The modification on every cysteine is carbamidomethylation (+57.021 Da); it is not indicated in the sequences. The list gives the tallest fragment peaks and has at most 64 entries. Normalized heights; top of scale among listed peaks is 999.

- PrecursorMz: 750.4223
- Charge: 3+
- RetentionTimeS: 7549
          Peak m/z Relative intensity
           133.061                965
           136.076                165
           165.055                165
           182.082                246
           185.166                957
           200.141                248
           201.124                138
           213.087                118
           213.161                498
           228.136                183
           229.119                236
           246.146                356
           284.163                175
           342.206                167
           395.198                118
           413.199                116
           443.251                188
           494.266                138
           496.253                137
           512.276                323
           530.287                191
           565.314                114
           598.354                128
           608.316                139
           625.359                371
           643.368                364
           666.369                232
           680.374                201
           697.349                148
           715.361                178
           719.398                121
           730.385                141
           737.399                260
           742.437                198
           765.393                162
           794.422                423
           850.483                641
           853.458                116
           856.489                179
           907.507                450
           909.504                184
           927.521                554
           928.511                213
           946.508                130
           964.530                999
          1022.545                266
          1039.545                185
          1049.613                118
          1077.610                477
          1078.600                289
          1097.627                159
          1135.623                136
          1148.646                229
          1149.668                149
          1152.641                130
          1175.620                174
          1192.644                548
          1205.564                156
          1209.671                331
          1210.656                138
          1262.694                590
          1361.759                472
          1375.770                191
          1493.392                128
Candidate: LVETSLVNAIGISVAHTALNLN
Probability: 99%
Modifications: none | Monoisotopic mass: 2248.2427 Da | Mass error: +1.1 ppm | Explained intensity: 48% | Bonds covered: 14 of 21 | Organism: Staphylococcus aureus | Measured neutral mass: 2248.245 Da | Peptide ends: one end was not made by the enzyme | Residues whose order the peaks leave open: L1-V2, S13-V14, A15-N20
What each peak is:
| m/z | ion |
|---|---|
| 133.061 | y1 |
| 185.166 | a2 |
| 927.521 | b9 |
| 1192.644 | y12-NH3 |
| 213.161 | b2 |
| 625.359 | b6-H2O |
| 643.368 | b6 |
| 246.146 | y2 |
| 1209.671 | y12 |
| 512.276 | b5-H2O |
| 1022.545 | y10-NH3 |
| 229.119 | y2-NH3 |
| 742.437 | b7 |
| 1375.770 | y14-H2O |
| 530.287 | b5 |
| 443.251 | b4 |
| 1039.545 | y10 |
| 909.504 | b9-H2O |
| 228.136 | y2-H2O |
| 856.489 | b8 |
| 342.206 | b3 |
| 765.393 | y7-NH3 |
| 1097.627 | b11 |
| 201.124 | int. SL |
| 1135.623 | y11-NH3 |
| 1152.641 | y11 |
| 853.458 | y8 |

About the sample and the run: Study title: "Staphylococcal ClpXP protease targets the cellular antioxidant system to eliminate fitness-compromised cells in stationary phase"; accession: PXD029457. Origin (species): Staphylococcus aureus. The digest was prepared with trypsin. MS used: Orbitrap Fusion Lumos.